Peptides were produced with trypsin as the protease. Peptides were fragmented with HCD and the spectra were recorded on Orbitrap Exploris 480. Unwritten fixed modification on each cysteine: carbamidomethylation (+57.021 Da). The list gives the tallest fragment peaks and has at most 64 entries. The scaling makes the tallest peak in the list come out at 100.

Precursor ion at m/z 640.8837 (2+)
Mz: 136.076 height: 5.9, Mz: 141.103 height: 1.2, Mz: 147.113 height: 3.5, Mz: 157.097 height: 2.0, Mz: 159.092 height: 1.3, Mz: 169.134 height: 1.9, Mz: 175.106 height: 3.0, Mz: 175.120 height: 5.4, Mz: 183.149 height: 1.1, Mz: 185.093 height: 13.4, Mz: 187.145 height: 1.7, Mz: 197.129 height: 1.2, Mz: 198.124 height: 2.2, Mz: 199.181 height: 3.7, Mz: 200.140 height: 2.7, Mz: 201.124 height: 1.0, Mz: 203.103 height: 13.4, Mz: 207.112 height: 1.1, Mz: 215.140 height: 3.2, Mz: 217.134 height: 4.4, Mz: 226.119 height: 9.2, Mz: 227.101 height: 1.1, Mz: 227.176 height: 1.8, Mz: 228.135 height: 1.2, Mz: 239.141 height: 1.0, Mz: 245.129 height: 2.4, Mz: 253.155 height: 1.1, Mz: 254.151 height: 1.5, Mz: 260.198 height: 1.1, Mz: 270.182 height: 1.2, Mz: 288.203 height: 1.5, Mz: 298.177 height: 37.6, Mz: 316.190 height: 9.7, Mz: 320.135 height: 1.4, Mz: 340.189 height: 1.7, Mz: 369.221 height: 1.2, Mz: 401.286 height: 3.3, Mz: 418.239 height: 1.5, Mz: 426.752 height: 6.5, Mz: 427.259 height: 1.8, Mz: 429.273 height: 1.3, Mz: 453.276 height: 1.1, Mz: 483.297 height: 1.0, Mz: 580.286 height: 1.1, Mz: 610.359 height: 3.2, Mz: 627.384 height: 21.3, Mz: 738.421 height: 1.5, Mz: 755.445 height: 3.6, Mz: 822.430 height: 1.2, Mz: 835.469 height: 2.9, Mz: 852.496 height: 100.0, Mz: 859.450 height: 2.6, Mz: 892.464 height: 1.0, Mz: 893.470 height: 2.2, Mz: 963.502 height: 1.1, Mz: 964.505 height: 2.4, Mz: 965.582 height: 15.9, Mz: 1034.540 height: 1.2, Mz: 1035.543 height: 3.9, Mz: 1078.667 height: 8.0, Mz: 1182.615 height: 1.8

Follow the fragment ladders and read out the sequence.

Precursor: m/z 640.8837; charge: 2+; neutral mass: 1279.753 Da.

y fragments, read from the C-terminus, starting with one water and one proton (19.018):
y1 175.120: +156.102 = R
y2 288.203: +113.083 = L/I
y3 401.286: +113.083 = L/I
y5 627.384: +226.098 = a gap that may be E + P (this step gives no order)
y6 755.445: +128.061 = Q
y7 852.496: +97.051 = P
y8 965.582: +113.086 = L/I
y9 1078.667: +113.085 = L/I
Remainder from the last y ion to MH+: 202.09 = a gap that may be A + M, or T + T (this step gives no order)

The b series goes from the N-terminus, and its starting value is a proton (1.007):
b2 203.103: +202.096 = a gap that may be A + M, or T + T (this step gives no order)
b3 316.190: +113.087 = L/I
b4 429.273: +113.083 = L/I

These singly charged ions give only part of the sequence: <202.096>LLPQ<226.098>LLR. Read L as L or I.

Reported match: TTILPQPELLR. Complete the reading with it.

Gap 202.096 -> TT (202.095)
Gap 226.098 -> PE (226.095)
Whole peptide: calculated 1279.750 Da, measured 1279.753.

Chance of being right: 99%
Peak identities:
* 175.11 = a2
* 175.12 = y1
* 185.09 = b2-H2O
* 187.15 = TI-CO internal
* 197.13 = TI-H2O internal
* 198.12 = PQ-CO internal
* 199.18 = IL-CO internal
* 203.10 = b2
* 215.14 = TI internal
* 226.12 = PQ internal
* 227.18 = IL internal
* 288.20 = y2
* 298.18 = b3-H2O
* 316.19 = b3
* 340.19 = PEL internal
* 369.22 = y6-H2O^2
* 401.29 = y3
* 418.24 = y7-NH3^2
* 426.75 = y7^2
* 429.27 = b4
* 483.30 = y8^2
* 610.36 = y5-NH3
* 627.38 = y5
* 738.42 = y6-NH3
* 755.45 = y6
* 835.47 = y7-NH3
* 852.50 = y7
* 965.58 = y8
* 1078.67 = y9